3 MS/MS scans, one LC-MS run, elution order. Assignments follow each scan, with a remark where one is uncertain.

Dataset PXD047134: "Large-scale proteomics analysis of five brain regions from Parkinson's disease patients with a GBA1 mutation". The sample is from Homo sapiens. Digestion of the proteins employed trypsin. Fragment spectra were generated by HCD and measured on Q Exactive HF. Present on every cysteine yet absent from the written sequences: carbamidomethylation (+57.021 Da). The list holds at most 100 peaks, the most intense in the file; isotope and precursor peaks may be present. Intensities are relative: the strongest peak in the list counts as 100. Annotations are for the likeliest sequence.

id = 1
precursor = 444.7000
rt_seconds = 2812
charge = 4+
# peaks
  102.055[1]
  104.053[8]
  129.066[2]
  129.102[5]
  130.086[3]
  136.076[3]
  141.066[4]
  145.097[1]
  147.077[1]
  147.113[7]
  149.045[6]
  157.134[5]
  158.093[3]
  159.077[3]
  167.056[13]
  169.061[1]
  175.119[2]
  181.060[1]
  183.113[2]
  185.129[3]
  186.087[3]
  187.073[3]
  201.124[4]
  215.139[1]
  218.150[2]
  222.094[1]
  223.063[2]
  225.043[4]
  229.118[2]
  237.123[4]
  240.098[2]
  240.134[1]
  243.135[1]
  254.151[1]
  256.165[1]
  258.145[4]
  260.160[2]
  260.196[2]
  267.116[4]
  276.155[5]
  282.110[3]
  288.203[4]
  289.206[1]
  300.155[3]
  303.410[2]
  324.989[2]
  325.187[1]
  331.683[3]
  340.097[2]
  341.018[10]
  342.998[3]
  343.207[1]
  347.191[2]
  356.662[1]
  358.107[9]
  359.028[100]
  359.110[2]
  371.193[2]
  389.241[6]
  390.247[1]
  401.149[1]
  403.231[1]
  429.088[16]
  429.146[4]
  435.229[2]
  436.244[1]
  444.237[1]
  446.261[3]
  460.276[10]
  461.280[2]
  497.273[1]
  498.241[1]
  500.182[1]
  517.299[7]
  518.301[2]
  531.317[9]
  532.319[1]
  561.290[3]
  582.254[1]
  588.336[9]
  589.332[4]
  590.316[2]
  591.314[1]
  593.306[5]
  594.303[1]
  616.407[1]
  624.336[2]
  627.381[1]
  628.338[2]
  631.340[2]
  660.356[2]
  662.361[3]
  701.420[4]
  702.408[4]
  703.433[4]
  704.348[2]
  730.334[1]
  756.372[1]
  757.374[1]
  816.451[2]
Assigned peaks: 147.113 -> y1 | 218.150 -> y2 | 145.097 -> y3++ | 589.332 -> y6 | 704.348 -> y7 | 129.102 -> y1-H2O | 130.086 -> y1-NH3 | 201.124 -> y2-NH3 | 102.055 -> E immonium
Peptide candidates:
1. TEEEEEDLPDAQTAAK (40%)
2. other (60%)

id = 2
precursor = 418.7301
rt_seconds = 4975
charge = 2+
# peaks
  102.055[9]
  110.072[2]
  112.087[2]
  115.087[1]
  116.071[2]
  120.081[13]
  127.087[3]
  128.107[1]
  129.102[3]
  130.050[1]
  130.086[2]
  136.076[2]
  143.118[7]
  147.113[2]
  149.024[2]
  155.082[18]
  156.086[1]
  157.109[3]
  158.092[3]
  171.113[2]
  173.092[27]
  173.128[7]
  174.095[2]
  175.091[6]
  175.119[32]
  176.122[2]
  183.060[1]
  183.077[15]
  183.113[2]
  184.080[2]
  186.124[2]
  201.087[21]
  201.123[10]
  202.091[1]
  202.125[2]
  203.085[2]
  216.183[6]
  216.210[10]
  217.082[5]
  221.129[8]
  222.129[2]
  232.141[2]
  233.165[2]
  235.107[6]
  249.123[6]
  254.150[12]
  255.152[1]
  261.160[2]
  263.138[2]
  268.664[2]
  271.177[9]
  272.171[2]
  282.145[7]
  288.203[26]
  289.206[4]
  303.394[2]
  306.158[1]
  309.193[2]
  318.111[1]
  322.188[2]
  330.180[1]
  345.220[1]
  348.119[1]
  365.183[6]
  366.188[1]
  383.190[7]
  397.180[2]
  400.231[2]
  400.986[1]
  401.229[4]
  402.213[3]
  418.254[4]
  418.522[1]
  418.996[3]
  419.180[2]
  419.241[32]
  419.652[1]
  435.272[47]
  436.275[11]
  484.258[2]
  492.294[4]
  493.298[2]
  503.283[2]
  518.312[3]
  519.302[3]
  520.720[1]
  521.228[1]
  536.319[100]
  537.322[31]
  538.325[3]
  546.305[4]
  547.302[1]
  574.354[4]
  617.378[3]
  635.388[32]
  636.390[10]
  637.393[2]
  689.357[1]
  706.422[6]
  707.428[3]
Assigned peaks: none
Peptide candidates: no confident match

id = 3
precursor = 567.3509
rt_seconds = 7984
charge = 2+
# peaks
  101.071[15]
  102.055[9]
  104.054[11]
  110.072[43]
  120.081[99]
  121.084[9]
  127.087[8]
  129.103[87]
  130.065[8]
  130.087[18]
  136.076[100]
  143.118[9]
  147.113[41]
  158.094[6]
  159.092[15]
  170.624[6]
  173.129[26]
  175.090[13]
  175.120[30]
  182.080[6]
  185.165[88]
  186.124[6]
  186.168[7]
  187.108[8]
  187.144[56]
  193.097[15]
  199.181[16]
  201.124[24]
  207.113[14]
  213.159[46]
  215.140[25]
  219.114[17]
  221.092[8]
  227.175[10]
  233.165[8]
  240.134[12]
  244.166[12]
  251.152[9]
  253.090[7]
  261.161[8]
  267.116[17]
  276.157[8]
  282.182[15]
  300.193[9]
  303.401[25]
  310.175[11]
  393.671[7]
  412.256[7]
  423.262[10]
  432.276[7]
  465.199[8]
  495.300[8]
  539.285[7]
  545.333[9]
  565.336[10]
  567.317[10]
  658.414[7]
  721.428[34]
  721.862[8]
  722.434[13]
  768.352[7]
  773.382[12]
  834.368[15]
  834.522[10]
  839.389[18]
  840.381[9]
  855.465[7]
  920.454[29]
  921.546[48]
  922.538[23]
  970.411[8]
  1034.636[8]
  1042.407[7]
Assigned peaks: none
Peptide candidates: unassigned